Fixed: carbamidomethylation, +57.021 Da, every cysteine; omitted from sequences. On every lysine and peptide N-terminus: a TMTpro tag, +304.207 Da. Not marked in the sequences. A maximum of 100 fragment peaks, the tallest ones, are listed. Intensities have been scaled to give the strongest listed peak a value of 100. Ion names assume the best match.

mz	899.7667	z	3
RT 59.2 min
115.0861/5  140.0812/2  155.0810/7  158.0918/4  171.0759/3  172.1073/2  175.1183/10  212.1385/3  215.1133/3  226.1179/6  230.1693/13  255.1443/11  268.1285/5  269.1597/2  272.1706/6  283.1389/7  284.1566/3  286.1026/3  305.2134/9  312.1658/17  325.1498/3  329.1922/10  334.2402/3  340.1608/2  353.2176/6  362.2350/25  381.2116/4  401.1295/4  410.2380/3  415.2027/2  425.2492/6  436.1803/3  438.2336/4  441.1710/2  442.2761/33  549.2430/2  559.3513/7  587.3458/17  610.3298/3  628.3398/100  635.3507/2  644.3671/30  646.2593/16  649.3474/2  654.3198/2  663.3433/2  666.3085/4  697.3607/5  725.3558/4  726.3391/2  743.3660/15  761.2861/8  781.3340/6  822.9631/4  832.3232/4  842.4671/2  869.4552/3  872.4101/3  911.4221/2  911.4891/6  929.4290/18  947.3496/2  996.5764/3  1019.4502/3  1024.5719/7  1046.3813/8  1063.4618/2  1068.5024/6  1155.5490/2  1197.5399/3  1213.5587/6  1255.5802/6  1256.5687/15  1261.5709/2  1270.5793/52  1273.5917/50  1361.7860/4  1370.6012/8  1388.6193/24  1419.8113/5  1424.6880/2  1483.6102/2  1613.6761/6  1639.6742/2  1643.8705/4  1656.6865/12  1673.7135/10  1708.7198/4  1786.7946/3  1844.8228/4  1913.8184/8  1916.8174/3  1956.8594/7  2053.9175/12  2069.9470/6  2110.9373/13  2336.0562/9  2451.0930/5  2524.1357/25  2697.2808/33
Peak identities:
175.1183: y1+ +R
272.1706: y2+ +P
329.1922: y3+ +G
442.2761: y4+ +I
628.3398: y6+ +GE
743.3660: y7+ +D
872.4101: y8+ +E
929.4290: y9+ +G
1273.5917: y12+ +GMR
1388.6193: y13+ +D
1673.7135: y16+ +P(+15.99)GD
1786.7946: y17+ +L
1956.8594: y19+ +P(+15.99)G
2053.9175: y20+ +P
2110.9373: y21+ +G
2336.0562: y23+ +PQ
362.2350: b1+ +G
587.3458: b3+ +PQ
644.3671: b4+ +G
911.4891: b7+ +PP(+15.99)G
1024.5719: b8+ +L
1424.6880: b12+
2069.9470: b18+
1213.5587: b22++
158.0918: y1-NH3+
255.1443: y2-NH3+
312.1658: y3-NH3+
425.2492: y4-NH3+
610.3298: y6-H2O+
725.3558: y7-H2O+
726.3391: y7-NH3+
911.4221: y9-H2O+
1068.5024: y10-NH3+
1255.5802: y12-H2O+
1256.5687: y12-NH3+
1370.6012: y13-H2O+
1656.6865: y16-NH3+
334.2402: a1+
559.3513: a3+
996.5764: a8+
2697.2808: precursor+
155.0810: GP internal
171.0759: P(+15.99)G internal
226.1179: PQ internal
268.1285: GPP(+15.99) internal
283.1389: PQG internal
286.1026: P(+15.99)GD internal
325.1498: GPP(+15.99)G internal
381.2116: PP(+15.99)GL internal
401.1295: P(+15.99)GDD internal
305.2134: intact tag
Rank 1: GPQGPP(+15.99)GLP(+15.99)GDDGMRGEDGEIGPR, more likely than not
Observed mass: 2696.278 Da

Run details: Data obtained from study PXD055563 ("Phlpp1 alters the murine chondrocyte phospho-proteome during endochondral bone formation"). Sample species: Mus musculus. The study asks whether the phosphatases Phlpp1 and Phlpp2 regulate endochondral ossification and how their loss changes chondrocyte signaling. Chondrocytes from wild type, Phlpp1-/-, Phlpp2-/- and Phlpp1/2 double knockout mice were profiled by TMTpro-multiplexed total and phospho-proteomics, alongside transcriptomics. The sample: material: chondrocytes; extract: total protein (unenriched); fraction: 10. Enzymatic digestion was performed using trypsin. Instrument for these spectra: Orbitrap Fusion Lumos.